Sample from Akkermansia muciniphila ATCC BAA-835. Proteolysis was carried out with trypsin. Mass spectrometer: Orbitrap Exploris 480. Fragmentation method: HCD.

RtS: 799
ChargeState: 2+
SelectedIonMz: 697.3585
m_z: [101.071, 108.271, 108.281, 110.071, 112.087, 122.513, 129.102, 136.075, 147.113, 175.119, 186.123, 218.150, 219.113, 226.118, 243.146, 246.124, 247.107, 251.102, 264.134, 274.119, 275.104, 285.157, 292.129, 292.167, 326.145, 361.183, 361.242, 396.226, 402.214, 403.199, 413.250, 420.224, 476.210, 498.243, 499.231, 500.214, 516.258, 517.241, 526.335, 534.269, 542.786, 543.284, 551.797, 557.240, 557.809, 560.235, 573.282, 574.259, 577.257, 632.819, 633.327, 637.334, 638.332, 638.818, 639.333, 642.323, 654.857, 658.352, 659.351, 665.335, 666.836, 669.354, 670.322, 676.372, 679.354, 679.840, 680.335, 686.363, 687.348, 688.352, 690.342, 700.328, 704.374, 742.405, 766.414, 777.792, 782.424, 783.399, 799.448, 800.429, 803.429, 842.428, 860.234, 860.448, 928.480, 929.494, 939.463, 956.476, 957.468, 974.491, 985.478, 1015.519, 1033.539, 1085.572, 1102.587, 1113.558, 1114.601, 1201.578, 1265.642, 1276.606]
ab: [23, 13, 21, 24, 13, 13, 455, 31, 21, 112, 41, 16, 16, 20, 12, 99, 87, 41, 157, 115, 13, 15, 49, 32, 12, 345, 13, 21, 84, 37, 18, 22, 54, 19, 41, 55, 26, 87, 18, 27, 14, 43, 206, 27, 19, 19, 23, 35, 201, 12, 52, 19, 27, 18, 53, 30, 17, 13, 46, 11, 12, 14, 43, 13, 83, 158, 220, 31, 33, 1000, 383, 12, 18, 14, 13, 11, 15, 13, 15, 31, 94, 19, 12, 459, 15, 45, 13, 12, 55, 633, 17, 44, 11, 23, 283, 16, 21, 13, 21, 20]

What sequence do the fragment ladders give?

Taking the precursor at m/z 697.3585 with its charge of 2+, we get a neutral mass of 1392.702 Da.

Series: y; read from: C-terminus; start: water plus a proton (19.018):
y1 175.119: +156.101 = R
y 361.183: +186.064 = maybe W, or A + D, or E + G; order not shown
y 476.210: +115.027 = D
y 577.257: +101.047 = T
y 690.342: +113.085 = L/I
y 803.429: +113.087 = L/I
y 860.448: +57.019 = G
y 974.491: +114.043 = N
y 1102.587: +128.096 = K
y 1265.642: +163.055 = Y
Final y -> MH+: 128.07 = Q

With a proton (1.007) as the starting point, the b ladder from the N-terminus reads:
b2 292.129: +291.122 = maybe Q + Y; order not shown
b3 420.224: +128.095 = K
b4 534.269: +114.045 = N
b6 704.374: +170.105 = maybe A + V, or G + L/I; order not shown
b 1033.539: +329.165 = a gap that this step does not resolve
The last b ion falls 342.16 short of MH+ minus water, which corresponds to a gap that this step does not resolve

Partial sequence: QYKNGLLTD[186.064]R. Any L could be I.

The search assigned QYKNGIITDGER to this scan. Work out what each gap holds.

The gap of 186.064 is GE, calculated 186.064.
Total: 1392.700 Da calculated, 1392.702 Da from the precursor.

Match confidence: 99%
Annotation: parent-18^2+ = 688.352, y9 = 974.491, y8 = 860.448, y6 = 690.342, y3 = 361.183, y10 = 1102.587, y10^2+ = 551.797, y5 = 577.257, a2 = 264.134, b2-18 = 274.119, y1 = 175.119, y7 = 803.429, b4-17 = 517.241, y7^2+ = 402.214, y9-17 = 957.468, y4 = 476.210, y11^2+ = 633.327, b2 = 292.129, b9-18 = 1015.519, y10-17^2+ = 543.284, b3-17 = 403.199, b5-17 = 574.259, b6-17 = 687.348, int. YK = 292.167, b6-18 = 686.363, imm. Y = 136.075, b7-17 = 800.429, b4 = 534.269, b4-18 = 516.258, b5-18 = 573.282, a1 = 101.071, b3 = 420.224, y11 = 1265.642, y5-17 = 560.235, b6 = 704.374, int. KNGI = 413.250, int. NGI = 285.157, b7-18 = 799.448, y10-18^2+ = 542.786, b2-17 = 275.104, imm. R-17 = 112.087, b11-18 = 1201.578, int. KN = 243.146, y9-18 = 956.476, b9 = 1033.539